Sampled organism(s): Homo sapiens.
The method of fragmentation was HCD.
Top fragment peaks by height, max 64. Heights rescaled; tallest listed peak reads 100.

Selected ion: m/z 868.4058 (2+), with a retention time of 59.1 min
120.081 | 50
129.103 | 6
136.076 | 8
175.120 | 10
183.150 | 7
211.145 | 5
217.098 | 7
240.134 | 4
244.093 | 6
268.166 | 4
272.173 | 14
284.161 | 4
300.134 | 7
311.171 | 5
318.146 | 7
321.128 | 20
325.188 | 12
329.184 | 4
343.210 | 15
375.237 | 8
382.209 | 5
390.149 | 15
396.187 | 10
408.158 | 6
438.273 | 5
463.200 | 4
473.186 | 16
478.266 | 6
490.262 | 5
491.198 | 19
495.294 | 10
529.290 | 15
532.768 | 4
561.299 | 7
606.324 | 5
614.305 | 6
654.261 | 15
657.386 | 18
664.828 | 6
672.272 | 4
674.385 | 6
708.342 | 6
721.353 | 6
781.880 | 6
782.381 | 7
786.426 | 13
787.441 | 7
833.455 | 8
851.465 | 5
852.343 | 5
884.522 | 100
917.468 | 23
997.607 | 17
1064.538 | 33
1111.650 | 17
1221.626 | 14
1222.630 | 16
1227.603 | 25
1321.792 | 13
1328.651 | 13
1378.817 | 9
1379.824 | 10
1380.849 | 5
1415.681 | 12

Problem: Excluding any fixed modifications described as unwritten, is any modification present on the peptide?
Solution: Yes. Present: acetylation on the N-terminus.

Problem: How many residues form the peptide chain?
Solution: 13 residues in total.

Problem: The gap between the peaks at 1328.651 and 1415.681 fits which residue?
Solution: They sit 87.030 apart, and that matches serine (S) (residue mass 87.032).

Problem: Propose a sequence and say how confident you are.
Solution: [Acetyl]-MFSTYFMEKWAPR (confidence 99%)

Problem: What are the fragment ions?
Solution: 120.08 = immonium F, 136.08 = immonium Y, 175.12 = y1, 272.17 = y2, 321.13 = b2, 343.21 = y3, 390.15 = b3-H2O, 408.16 = b3, 491.20 = b4-H2O, 529.29 = y4, 532.77 = y8(2+), 614.31 = y9(2+), 654.26 = b5-H2O, 657.39 = y5, 664.83 = y10(2+), 672.27 = b5, 708.34 = y11(2+), 781.88 = y12(2+), 782.38 = y12(2+)+i, 786.43 = y6, 917.47 = y7, 1064.54 = y8, 1227.60 = y9, 1328.65 = y10, 1415.68 = y11

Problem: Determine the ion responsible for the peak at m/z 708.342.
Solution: Ion y11(2+) is the peak at m/z 708.342: the last 11 residues (STYFMEKWAPR), charge 2+.

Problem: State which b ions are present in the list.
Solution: b2, b3 and b5.

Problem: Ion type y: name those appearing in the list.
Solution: y1, y2, y3, y4, y5, y6, y7, y8, y9, y10, y11 and y12.